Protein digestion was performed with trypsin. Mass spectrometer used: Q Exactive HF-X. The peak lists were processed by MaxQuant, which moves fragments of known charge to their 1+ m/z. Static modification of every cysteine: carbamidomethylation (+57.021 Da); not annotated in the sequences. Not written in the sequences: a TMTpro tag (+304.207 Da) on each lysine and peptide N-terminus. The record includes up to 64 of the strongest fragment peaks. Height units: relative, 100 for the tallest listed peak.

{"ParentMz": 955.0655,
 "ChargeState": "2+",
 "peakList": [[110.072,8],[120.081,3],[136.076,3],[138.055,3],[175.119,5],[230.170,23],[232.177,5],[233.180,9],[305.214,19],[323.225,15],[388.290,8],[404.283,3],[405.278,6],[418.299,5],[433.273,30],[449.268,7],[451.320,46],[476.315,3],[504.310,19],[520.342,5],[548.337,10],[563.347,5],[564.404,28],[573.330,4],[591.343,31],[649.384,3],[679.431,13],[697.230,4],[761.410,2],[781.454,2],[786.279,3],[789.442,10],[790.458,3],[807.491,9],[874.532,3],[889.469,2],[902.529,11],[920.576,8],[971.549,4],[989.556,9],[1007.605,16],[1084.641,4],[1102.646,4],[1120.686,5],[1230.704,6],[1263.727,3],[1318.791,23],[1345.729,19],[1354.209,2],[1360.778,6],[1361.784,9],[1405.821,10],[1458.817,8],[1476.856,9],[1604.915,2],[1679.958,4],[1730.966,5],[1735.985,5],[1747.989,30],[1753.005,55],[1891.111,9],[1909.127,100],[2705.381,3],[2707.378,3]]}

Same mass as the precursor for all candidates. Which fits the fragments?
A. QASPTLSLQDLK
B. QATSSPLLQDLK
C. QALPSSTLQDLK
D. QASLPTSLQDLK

The answer is A.

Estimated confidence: 0.99
Interpreted peaks: [(305.214, "cleaved tag"), (405.278, "a1"), (433.273, "b1"), (451.320, "y1"), (476.315, "a2"), (504.310, "b2"), (563.347, "a3"), (564.404, "y2"), (573.330, "b3-H2O"), (591.343, "b3"), (679.431, "y3"), (789.442, "b5"), (790.458, "y4-NH3"), (807.491, "y4"), (874.532, "a6"), (902.529, "b6"), (920.576, "y5"), (971.549, "b7-H2O"), (989.556, "b7"), (1007.605, "y6"), (1084.641, "b8-H2O"), (1102.646, "b8"), (1120.686, "y7"), (1230.704, "b9"), (1318.791, "y9"), (1345.729, "b10"), (1405.821, "y10"), (1458.817, "b11"), (1476.856, "y11"), (1909.127, "precursor")]